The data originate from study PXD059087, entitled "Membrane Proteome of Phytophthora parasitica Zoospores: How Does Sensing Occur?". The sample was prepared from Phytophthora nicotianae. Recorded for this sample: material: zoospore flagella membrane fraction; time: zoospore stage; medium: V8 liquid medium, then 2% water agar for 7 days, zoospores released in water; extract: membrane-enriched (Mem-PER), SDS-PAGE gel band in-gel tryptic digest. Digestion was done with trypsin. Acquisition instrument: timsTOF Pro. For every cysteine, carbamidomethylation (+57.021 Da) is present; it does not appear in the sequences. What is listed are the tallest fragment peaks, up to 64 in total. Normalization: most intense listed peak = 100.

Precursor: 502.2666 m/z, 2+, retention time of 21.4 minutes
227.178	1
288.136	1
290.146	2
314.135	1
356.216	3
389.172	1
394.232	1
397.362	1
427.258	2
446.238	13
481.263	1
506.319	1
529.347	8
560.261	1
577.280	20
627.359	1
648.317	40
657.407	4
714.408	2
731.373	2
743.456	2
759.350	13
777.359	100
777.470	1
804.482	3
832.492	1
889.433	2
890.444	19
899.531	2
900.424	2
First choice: LLEAMGVDR
Reliability: 99%
Also possible: nothing close
Elemental formula: C42H74N12O14S
Calculated mass: 1002.5168 Da
Precursor error: +1.8 ppm
Explained intensity: 85%
Bond coverage: 6 of 8
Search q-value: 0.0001
Stretches of unproven order: G6-V7, D8-R9
Ion assignments: 290.146 is y2, 446.238 is y4, 577.280 is y5, 648.317 is y6, 777.359 is y7, 890.444 is y8, 227.178 is b2, 356.216 is b3, 427.258 is b4, 759.350 is y7-H2O